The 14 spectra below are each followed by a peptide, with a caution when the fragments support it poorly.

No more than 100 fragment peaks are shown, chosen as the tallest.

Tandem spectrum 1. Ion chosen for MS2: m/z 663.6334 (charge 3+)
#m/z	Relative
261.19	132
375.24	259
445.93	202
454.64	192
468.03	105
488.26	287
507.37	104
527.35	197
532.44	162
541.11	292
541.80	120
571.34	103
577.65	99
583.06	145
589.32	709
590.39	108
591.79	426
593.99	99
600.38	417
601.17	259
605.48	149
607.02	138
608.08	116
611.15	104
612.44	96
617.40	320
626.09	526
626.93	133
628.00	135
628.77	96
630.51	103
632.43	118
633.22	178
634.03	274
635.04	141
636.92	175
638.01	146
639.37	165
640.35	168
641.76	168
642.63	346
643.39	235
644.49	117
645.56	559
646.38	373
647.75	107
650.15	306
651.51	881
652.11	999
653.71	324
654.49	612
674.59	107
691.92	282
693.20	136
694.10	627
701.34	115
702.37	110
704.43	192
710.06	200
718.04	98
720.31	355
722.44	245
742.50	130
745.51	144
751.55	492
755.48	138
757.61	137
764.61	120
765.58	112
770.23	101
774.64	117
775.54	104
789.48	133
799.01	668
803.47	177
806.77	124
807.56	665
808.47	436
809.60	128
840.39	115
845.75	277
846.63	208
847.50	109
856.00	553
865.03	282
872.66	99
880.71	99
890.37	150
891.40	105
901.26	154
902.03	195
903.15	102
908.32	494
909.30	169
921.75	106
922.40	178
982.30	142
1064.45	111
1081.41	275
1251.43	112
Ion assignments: 488.26 y(4), 589.32 y(5) +T, 720.31 y(6) +M, 908.32 y(8) +TS, 1064.45 y(10) +GV, 764.61 y(14)++, 650.15 b(6), 982.30 b(9) +DC[+57.0215]G, 1081.41 b(10) +V, 541.11 b(10)++, 591.79 b(11)++ +T, 751.55 b(14)++ +SMT, 890.37 y(8)-H2O, 633.22 b(6)-NH3, 261.19 y(2) or b(2), 375.24 y(3) or b(3), 799.01 b(15)-H2O++ or y(15)-H2O++, 856.00 b(16)-H2O++ or y(16)-H2O++, 865.03 y(16)++ or b(16)++, 590.39 y(5) isotope, 891.40 y(8)-H2O isotope, 909.30 y(8) isotope
Rank 1: LFNSGMDC[+57.0215]GVTSMTINNK, probability 0.99
Mods: carbamidomethylation on C8 | Precursor mass error: -0.9 ppm | Intensity explained: 29%

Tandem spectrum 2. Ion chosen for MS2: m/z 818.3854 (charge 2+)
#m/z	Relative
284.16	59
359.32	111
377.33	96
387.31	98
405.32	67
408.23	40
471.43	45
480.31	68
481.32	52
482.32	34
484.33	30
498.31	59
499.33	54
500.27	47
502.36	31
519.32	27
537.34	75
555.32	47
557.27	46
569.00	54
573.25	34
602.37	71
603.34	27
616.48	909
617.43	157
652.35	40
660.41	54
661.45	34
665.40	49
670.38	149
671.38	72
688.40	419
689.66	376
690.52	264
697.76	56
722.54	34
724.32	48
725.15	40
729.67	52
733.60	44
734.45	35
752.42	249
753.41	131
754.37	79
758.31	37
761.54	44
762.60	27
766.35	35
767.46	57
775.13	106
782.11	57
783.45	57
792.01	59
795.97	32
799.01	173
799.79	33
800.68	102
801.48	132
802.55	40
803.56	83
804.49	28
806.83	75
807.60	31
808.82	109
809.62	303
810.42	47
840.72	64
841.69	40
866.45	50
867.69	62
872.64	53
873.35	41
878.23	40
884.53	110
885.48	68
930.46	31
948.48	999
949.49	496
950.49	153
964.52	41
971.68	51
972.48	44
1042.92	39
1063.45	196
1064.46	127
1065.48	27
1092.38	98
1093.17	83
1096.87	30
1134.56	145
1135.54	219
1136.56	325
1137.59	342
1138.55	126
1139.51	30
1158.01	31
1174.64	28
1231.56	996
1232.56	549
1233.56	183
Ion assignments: 408.23 y(3) +C[+57.0215]TK, 537.34 y(4) +E, 665.40 y(5) +Q, 752.42 y(6) +S, 948.48 y(8) +PV, 1063.45 y(9) +D, 1134.56 y(10) +A, 1231.56 y(11) +P, 616.48 y(11)++, 689.66 y(12)++ +F, 405.32 b(4), 502.36 b(5) +P, 573.25 b(6) +A, 688.40 b(7) +D, 884.53 b(9) +PV, 519.32 y(4)-H2O, 930.46 y(8)-H2O, 387.31 b(4)-H2O, 484.33 b(5)-H2O, 555.32 b(6)-H2O, 670.38 b(7)-H2O, 767.46 b(8)-H2O, 866.45 b(9)-H2O, 377.33 a(4), 660.41 a(7), 809.62 p-H2O++, 671.38 b(7)-H2O isotope, 753.41 y(6) isotope, 885.48 b(9) isotope, 949.49 y(8) isotope, 1064.46 y(9) isotope, 1232.56 y(11) isotope
Rank 1: LGSFPADPVSQEC[+57.0215]TK, probability 0.99
Mods: carbamidomethylation on C13 | Precursor mass error: -2.9 ppm | Intensity explained: 58%

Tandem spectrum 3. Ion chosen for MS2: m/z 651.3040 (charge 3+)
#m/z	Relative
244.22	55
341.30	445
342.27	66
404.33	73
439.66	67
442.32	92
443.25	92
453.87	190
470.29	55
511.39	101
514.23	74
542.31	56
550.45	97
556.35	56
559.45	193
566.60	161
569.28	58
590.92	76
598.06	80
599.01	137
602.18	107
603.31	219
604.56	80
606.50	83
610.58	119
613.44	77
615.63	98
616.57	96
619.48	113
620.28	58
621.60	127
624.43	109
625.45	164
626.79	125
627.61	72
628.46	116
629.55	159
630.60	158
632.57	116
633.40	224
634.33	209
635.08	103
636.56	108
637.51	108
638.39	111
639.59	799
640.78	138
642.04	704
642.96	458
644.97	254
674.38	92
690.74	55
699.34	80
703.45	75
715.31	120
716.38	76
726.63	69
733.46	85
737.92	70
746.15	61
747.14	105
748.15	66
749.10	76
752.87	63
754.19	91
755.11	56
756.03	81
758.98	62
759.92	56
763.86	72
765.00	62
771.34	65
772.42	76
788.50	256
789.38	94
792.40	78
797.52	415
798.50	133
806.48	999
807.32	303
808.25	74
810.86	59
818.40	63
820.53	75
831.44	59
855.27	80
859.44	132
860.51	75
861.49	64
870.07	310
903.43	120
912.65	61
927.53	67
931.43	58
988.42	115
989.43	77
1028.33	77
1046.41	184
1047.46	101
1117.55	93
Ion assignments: 244.22 y(2) +PK, 341.30 y(3) +P, 442.32 y(4) +T, 628.46 y(5) +W, 715.31 y(6) +S, 931.43 y(8) +SE, 1046.41 y(9) +D, 912.65 y(16)++, 453.87 b(8)++, 511.39 b(9)++ +D, 619.48 b(11)++ +SE, 756.03 b(13)++ +SW, 806.48 b(14)++ +T, 797.52 b(14)-H2O++, 903.43 b(16)++ or y(16)-H2O++, 1047.46 y(9) isotope
Rank 1: KTYDANNVDSESWTPPK, probability 0.99
Mods: none | Precursor mass error: -3.0 ppm | Intensity explained: 24%

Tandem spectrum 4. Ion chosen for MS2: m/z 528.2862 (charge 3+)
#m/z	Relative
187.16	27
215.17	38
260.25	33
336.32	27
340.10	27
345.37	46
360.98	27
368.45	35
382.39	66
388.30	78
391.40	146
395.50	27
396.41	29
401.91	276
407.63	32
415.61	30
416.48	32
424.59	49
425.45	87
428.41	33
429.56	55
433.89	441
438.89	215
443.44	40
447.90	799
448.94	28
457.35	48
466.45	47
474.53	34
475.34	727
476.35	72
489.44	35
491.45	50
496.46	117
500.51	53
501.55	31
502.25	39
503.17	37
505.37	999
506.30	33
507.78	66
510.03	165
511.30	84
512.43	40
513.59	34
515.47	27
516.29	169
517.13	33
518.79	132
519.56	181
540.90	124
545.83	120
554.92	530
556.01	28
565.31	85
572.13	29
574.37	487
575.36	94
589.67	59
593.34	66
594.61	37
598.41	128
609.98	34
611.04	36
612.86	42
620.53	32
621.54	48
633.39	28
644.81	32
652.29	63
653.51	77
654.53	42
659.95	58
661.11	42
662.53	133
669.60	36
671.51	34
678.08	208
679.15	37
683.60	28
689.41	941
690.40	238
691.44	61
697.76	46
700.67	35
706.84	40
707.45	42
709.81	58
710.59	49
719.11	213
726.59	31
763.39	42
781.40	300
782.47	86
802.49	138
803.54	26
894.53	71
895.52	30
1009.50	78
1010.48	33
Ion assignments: 260.25 y(2) +LK, 388.30 y(3) +Q, 475.34 y(4) +S, 574.37 y(5) +V, 689.41 y(6) +D, 802.49 y(7) +L, 401.91 y(7)++, 510.03 y(9)++ +SE, 565.31 b(6), 652.29 b(7) +S, 781.40 b(8) +E, 391.40 b(8)++, 894.53 b(9) +L, 447.90 b(9)++, 1009.50 b(10) +D, 505.37 b(10)++, 554.92 b(11)++ +V, 598.41 b(12)++ +S, 662.53 b(13)++ +Q, 719.11 b(14)++ +L, 438.89 b(9)-H2O++, 496.46 b(10)-H2O++, 545.83 b(11)-H2O++, 476.35 y(4) isotope, 575.36 y(5) isotope, 690.40 y(6) isotope, 782.47 b(8) isotope, 803.54 y(7) isotope, 895.52 b(9) isotope, 1010.48 b(10) isotope
Rank 1: GLGHTVSELDVSQLK, probability 0.99
Mods: none | Precursor mass error: +0.3 ppm | Intensity explained: 65%

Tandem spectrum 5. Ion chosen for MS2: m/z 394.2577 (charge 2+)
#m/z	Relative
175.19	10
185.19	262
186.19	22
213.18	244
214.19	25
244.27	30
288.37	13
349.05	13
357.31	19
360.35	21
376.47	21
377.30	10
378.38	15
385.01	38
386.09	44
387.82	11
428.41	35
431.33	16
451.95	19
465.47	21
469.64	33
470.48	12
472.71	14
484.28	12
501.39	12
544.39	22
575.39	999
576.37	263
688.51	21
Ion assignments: 244.27 y(2) +PK, 357.31 y(3) +I, 428.41 y(4) +A, 575.39 y(5) +F, 688.51 y(6) +I, 213.18 b(2) +VI, 360.35 b(3) +F, 431.33 b(4) +A, 544.39 b(5) +I, 185.19 a(2), 576.37 y(5) isotope
Rank 1: VIFAIPK, probability 0.50 or VIFALPK, probability 0.50
These differ only by I and L, which have the same mass.

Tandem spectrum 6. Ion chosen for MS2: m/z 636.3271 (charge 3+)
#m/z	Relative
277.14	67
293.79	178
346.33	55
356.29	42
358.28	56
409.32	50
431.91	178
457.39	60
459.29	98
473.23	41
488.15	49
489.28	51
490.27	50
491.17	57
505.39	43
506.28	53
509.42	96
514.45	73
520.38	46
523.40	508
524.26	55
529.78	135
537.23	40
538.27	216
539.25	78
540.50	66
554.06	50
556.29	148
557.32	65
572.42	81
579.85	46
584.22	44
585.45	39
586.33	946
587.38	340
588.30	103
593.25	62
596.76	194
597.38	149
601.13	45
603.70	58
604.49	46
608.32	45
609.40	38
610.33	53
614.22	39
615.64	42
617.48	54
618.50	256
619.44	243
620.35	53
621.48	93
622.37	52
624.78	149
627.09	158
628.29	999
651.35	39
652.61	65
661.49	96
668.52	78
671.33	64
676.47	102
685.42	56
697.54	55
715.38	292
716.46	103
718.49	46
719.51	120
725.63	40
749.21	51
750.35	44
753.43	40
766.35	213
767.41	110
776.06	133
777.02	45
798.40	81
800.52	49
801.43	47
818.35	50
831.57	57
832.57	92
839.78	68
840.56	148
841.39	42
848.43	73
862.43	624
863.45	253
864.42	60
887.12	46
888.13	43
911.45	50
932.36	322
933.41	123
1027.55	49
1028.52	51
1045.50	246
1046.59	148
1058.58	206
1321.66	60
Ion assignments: 489.28 y(4), 586.33 y(5) +P, 293.79 y(5)++, 715.38 y(6) +E, 862.43 y(7) +F, 431.91 y(7)++, 676.47 y(11)++, 840.56 y(14)++ +QTV, 356.29 b(3) +NLQ, 556.29 b(5) +TV, 671.33 b(6) +D, 818.35 b(7) +F, 932.36 b(8) +N, 1045.50 b(9) +I, 523.40 b(9)++, 596.76 b(10)++ +F, 1321.66 b(11) +E, 661.49 b(11)++, 753.43 b(13)++ +PS, 538.27 b(5)-H2O, 1027.55 b(9)-H2O, 557.32 b(5) isotope, 587.38 y(5) isotope, 716.46 y(6) isotope, 863.45 y(7) isotope, 933.41 b(8) isotope, 1046.59 b(9) isotope
Rank 1: NLQTVDFNIFEPSINR, probability 0.99
Mods: none | Precursor mass error: +0.5 ppm | Intensity explained: 47%

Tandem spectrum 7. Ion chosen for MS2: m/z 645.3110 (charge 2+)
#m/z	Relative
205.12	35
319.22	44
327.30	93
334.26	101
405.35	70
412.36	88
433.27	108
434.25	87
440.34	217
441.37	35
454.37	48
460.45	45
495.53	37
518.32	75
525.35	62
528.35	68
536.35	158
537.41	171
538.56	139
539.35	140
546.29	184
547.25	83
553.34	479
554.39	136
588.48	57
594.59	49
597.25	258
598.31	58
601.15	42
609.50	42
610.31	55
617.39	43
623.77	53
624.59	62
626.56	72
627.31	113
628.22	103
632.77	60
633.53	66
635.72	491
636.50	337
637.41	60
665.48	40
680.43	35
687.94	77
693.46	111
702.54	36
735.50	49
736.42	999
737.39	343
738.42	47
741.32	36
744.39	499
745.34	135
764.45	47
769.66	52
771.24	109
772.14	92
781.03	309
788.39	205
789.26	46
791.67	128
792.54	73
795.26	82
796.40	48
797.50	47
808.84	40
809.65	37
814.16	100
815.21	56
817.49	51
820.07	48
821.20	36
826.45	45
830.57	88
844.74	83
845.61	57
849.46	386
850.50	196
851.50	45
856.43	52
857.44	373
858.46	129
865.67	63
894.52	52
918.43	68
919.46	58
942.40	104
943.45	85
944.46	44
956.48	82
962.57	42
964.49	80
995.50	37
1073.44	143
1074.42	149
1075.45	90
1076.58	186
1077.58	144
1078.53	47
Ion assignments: 319.22 y(3) +GSR, 597.25 y(5) +YD, 744.39 y(6) +F, 857.44 y(7) +L, 956.48 y(8) +V, 205.12 b(2) +FG, 334.26 b(3) +E, 433.27 b(4) +V, 546.29 b(5) +L, 693.46 b(6) +F, 856.43 b(7) +Y, 528.35 b(5)-H2O, 405.35 a(4), 547.25 b(5) isotope, 598.31 y(5) isotope, 745.34 y(6) isotope, 858.46 y(7) isotope
Rank 1: FGEVLFYDGSR, probability 0.99
Mods: none | Precursor mass error: -1.0 ppm | Intensity explained: 20%

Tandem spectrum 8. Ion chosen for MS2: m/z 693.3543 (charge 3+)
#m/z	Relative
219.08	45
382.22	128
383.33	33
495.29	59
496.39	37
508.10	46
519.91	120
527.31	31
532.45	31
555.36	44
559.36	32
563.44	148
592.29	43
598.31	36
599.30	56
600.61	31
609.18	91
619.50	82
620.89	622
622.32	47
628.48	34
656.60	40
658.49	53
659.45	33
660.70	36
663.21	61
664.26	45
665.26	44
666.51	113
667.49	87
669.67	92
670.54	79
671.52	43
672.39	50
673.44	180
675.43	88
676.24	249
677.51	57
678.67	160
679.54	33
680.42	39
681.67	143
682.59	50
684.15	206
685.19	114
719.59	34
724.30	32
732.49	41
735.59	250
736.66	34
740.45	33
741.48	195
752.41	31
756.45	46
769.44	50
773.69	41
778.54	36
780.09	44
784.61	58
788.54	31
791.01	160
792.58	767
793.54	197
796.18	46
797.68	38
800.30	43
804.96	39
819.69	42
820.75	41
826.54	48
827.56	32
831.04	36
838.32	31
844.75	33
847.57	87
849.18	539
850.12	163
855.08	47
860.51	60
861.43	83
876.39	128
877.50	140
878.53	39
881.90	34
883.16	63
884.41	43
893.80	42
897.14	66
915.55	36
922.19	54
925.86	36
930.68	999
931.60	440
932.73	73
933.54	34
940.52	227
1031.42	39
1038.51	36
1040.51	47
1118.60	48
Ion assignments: 527.31 y(5), 778.54 y(7) +NH, 1038.51 y(9) +PY, 519.91 y(9)++, 563.44 y(10)++ +S, 735.59 y(13)++ +AC[+57.0215]L, 792.58 y(14)++ +N, 849.18 y(15)++ +I, 930.68 y(16)++ +Y, 620.89 y(16)+++, 219.08 b(2) +AF, 382.22 b(3) +Y, 495.29 b(4) +I, 609.18 b(5) +N, 680.42 b(6) +A, 1040.51 b(9) +C[+57.0215]LS, 383.33 b(3) isotope
Rank 1: AFYINAC[+57.0215]LSPYNHPAVLK, probability 0.99
Mods: carbamidomethylation on C7 | Precursor mass error: -2.1 ppm | Intensity explained: 40%

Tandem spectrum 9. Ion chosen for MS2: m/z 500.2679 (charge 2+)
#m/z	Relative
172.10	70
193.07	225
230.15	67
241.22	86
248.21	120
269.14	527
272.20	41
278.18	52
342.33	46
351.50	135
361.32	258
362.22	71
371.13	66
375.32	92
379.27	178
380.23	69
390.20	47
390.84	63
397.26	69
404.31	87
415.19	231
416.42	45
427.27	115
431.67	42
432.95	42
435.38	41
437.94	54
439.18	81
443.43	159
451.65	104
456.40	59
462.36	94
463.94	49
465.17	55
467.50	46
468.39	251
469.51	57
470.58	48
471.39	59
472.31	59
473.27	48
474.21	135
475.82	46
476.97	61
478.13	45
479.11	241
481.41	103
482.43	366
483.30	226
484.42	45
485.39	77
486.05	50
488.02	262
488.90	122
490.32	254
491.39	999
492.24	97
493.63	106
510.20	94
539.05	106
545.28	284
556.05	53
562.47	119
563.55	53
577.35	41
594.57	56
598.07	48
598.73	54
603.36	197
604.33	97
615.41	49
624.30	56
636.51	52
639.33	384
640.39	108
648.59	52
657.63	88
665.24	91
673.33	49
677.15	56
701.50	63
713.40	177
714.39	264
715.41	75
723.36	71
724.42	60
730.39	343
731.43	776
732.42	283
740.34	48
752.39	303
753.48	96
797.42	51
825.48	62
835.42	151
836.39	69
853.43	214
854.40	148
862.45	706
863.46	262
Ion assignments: 248.21 y(2) +TK, 361.32 y(3) +L, 490.32 y(4) +E, 603.36 y(5) +I, 731.43 y(6) +Q, 862.45 y(7) +M, 269.14 b(2) +HM, 397.26 b(3) +Q, 510.20 b(4) +I, 639.33 b(5) +E, 752.39 b(6) +L, 853.43 b(7) +T, 230.15 y(2)-H2O, 472.31 y(4)-H2O, 713.40 y(6)-H2O, 714.39 y(6)-NH3, 835.42 b(7)-H2O, 241.22 a(2), 825.48 a(7), 491.39 p-H2O++, 362.22 y(3) isotope, 604.33 y(5) isotope, 640.39 b(5) isotope, 715.41 y(6)-NH3 isotope, 732.42 y(6) isotope, 753.48 b(6) isotope, 854.40 b(7) isotope, 863.46 y(7) isotope
Rank 1: HMQIELTK, probability 0.99
Mods: none | Precursor mass error: -0.7 ppm | Intensity explained: 50%

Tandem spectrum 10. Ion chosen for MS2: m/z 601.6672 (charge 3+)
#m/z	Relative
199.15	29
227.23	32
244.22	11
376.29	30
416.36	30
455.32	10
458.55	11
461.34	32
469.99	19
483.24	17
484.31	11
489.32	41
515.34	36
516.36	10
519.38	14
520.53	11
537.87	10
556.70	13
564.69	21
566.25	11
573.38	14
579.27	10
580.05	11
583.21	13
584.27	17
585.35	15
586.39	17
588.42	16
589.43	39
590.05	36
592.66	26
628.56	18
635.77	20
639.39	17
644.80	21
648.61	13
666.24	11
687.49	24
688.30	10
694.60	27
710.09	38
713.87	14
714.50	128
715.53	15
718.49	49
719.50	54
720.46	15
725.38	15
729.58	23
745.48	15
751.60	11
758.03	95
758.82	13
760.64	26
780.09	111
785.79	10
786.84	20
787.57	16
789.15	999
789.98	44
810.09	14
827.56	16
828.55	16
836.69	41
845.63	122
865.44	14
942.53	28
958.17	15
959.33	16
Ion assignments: 710.09 y(12)++, 760.64 y(13)++ +T, 789.15 y(14)++ +G, 845.63 y(15)++ +L, 227.23 b(2) +IL, 714.50 b(7), 780.09 y(14)-H2O++, 199.15 a(2), 715.53 b(7) isotope
Rank 1: ILGTSLENLDLDPFKK, probability 0.99
Mods: none | Precursor mass error: -1.5 ppm | Intensity explained: 54%

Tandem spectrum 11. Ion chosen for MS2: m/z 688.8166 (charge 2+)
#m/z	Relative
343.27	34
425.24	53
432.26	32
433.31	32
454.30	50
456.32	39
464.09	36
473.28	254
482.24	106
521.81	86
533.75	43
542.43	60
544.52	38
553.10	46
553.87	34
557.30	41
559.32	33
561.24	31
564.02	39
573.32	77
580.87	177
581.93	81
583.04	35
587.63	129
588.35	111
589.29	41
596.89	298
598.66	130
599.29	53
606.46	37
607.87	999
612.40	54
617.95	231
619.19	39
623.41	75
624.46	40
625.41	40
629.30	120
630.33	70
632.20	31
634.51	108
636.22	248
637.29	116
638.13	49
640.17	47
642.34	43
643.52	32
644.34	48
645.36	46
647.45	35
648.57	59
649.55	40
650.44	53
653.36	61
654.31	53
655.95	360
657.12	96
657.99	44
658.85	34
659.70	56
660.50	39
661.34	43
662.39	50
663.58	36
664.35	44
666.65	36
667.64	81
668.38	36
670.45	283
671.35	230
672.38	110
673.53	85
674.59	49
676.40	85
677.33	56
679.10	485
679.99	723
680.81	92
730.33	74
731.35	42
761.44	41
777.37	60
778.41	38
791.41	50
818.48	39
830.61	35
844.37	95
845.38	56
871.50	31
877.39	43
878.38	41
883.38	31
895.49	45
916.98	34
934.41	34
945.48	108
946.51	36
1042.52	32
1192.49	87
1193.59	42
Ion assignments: 425.24 y(3) +SYR, 482.24 y(4) +G, 629.30 y(5) +F, 844.37 y(7) +NT, 945.48 y(8) +T, 473.28 y(8)++, 1192.49 y(10) +SC[+57.0215], 596.89 y(10)++, 432.26 b(4), 877.39 b(8)-H2O, 934.41 b(9)-H2O, 679.99 p-H2O++, 845.38 y(7) isotope, 946.51 y(8) isotope, 1193.59 y(10) isotope
Rank 1: IASC[+57.0215]TNTFGSYR, probability 0.99
Mods: carbamidomethylation on C4 | Precursor mass error: -0.3 ppm | Intensity explained: 23%

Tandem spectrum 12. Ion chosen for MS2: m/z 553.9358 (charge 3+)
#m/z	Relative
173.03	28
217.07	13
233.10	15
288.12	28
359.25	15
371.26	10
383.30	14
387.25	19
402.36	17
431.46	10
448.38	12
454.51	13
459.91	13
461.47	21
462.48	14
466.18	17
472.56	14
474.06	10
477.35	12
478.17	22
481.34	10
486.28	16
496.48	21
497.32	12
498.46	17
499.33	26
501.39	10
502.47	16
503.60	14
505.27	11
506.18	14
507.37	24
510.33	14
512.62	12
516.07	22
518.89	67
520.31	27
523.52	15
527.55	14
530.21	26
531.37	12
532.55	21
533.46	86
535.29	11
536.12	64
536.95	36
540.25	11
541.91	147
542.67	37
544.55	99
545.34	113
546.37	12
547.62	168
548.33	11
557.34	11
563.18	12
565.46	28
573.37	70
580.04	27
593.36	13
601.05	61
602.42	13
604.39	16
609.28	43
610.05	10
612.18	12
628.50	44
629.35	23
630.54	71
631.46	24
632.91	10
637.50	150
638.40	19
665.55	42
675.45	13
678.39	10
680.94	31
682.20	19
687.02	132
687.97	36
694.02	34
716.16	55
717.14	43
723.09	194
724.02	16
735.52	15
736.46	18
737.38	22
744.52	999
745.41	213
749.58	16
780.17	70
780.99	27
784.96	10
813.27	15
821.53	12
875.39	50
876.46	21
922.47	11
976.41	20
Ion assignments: 573.37 y(9)++, 637.50 y(10)++ +Q, 687.02 y(11)++ +V, 744.52 y(12)++ +D, 780.17 y(13)++ +A, 173.03 b(2) +TA, 288.12 b(3) +D
Rank 1: TADVQNIDLDEDRR, probability 0.99
Mods: none | Precursor mass error: -0.3 ppm | Intensity explained: 34%

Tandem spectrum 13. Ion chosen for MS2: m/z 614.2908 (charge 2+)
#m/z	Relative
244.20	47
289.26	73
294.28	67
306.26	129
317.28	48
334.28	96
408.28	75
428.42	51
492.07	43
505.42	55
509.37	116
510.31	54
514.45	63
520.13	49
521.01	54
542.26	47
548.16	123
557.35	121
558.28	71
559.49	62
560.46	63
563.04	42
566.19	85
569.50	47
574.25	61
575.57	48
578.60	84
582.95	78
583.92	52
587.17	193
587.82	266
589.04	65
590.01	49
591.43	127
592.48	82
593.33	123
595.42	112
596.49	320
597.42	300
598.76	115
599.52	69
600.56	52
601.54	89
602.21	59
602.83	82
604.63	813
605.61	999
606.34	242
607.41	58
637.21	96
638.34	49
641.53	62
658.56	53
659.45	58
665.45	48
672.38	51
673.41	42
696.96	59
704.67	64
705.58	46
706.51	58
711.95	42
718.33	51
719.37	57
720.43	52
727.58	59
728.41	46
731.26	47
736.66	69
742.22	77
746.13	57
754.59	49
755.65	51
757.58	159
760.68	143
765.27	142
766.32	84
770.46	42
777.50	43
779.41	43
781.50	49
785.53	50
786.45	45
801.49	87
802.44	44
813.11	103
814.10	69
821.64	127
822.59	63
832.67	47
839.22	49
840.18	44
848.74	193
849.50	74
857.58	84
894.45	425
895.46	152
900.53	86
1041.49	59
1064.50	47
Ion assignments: 294.28 y(2) +FK, 408.28 y(3) +N, 509.37 y(4) +T, 637.21 y(5) +Q, 765.27 y(6) +Q, 894.45 y(7) +E, 1041.49 y(8) +F, 334.28 b(2) +WF, 591.43 b(4) +EQ, 719.37 b(5) +Q, 574.25 b(4)-NH3, 1064.50 b(8)-NH3, 306.26 a(2), 605.61 p-H2O++, 638.34 y(5) isotope, 766.32 y(6) isotope, 895.46 y(7) isotope
Rank 1: WFEQQTNFK, probability 0.99
Mods: none | Precursor mass error: -4.0 ppm | Intensity explained: 28%

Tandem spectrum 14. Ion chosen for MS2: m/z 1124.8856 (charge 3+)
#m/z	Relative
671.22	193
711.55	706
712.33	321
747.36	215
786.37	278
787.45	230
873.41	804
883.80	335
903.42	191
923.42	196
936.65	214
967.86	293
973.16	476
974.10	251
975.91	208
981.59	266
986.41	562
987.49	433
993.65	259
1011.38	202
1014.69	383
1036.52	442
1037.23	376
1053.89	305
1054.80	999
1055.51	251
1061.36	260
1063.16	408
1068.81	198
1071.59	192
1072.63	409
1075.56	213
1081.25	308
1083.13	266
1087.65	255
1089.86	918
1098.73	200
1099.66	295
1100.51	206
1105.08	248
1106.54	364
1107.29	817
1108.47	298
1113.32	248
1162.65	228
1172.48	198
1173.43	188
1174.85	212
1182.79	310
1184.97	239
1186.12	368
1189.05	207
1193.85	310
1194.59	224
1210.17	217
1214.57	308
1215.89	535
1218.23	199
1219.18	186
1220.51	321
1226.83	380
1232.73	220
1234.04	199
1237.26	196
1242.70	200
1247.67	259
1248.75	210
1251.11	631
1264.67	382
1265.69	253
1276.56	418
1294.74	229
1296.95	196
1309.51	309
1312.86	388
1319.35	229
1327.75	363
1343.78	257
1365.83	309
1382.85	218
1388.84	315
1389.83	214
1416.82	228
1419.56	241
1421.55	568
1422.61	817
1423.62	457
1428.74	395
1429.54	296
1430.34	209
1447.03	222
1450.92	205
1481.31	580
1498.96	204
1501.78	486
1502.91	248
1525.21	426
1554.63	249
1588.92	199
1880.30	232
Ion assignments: 671.22 y(5), 786.37 y(6) +D, 873.41 y(7) +S, 986.41 y(8) +L, 1099.66 y(9) +I, 1214.57 y(10) +D, 1327.75 y(11) +L, 1428.74 y(12) +T, 936.65 y(17)++, 1388.84 b(13), 1501.78 b(14) +L, 1588.92 b(15) +S, 973.16 b(19)++, 1194.59 b(23)++, 1251.11 b(24)++ +L, 1498.96 b(28)++, 1247.67 a(12), 987.49 y(8) isotope, 1100.51 y(9) isotope, 1389.83 b(13) isotope, 1429.54 y(12) isotope, 1502.91 b(14) isotope
Rank 1: FSYLAIIEGGHSILSNGNATLDILSDYMDSR, probability 0.90
Mods: none | Precursor mass error: +0.2 ppm | Intensity explained: 23%

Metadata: Species: Magallana gigas. Proteins were cut into peptides with trypsin. Fragments were measured at unit resolution, so match them within 0.5 m/z.